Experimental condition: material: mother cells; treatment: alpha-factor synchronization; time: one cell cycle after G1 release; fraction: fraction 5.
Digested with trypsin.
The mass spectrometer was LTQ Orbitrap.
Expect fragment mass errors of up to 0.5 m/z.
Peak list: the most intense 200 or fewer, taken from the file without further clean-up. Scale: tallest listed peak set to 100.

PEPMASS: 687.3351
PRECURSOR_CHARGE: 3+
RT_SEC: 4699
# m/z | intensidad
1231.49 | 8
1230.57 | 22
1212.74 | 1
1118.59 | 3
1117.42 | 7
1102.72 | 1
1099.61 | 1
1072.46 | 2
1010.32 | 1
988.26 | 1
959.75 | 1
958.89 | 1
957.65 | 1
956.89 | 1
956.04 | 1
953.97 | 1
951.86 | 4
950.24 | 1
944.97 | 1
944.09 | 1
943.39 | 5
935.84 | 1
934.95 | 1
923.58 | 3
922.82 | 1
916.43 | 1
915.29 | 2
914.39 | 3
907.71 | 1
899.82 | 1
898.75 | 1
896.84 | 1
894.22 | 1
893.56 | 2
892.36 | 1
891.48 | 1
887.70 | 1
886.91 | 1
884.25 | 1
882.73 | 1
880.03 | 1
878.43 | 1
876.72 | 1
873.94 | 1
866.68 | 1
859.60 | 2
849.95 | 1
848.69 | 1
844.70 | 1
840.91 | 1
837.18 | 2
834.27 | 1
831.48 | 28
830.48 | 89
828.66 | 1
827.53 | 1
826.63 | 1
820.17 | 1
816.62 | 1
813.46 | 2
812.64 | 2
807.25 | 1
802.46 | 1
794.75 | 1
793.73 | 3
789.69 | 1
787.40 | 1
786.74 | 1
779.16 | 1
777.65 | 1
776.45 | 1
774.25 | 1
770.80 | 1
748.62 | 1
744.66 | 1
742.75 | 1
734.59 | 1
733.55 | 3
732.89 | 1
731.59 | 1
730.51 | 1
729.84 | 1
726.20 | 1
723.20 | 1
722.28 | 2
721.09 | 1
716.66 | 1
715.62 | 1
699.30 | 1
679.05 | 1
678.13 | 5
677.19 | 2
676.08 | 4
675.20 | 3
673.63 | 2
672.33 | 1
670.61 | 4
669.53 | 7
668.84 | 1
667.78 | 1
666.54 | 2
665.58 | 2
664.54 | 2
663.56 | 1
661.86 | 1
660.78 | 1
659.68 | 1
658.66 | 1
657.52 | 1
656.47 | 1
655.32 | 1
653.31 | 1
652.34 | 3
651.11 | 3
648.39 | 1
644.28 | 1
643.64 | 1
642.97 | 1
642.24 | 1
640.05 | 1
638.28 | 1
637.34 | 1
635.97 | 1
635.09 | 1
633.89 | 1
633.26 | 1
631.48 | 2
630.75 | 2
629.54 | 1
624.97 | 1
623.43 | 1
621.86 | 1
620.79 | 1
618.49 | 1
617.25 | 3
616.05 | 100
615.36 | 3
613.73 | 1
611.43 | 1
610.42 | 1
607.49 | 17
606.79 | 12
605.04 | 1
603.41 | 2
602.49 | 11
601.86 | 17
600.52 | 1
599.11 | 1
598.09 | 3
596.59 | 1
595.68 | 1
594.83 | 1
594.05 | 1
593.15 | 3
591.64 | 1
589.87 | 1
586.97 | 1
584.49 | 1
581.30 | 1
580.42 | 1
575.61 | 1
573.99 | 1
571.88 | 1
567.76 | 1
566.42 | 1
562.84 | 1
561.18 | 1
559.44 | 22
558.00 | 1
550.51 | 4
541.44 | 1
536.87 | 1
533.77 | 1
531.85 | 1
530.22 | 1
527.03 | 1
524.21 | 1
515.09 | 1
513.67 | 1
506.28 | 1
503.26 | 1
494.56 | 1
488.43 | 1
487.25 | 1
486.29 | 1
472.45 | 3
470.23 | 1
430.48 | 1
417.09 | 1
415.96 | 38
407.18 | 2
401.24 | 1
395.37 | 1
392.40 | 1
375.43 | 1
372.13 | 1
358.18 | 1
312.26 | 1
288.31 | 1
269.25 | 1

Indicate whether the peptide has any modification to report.
Negative.

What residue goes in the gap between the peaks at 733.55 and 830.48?
The spacing comes out at 96.93. That corresponds to proline (P), residue mass 97.05.

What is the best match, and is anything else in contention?
ASDNSRPMEEIPMNSIIR, probability 99%

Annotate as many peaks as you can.
* 616.05 = b11++
* 830.48 = y7
* 415.96 = y7++
* 831.48 = y7 13C
* 559.44 = b10++
* 1230.57 = b11
* 606.79 = b11-H2O++
* 602.49 = y5
* 1231.49 = b11 13C
* 1117.42 = b10
* 733.55 = y6
* 1118.59 = b10 13C
* 472.45 = y8++
* 793.73 = y13++
* 813.46 = y7-NH3
* 664.54 = b12++
* 603.41 = y5 13C
* 734.59 = y6 13C

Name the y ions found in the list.
y5, y6, y7, y8 and y13.

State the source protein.
Vacuolar protein sorting-associated protein 29 (VPS29, P38759), residues 78 to 95.

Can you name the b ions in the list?
b10, b11 and b12.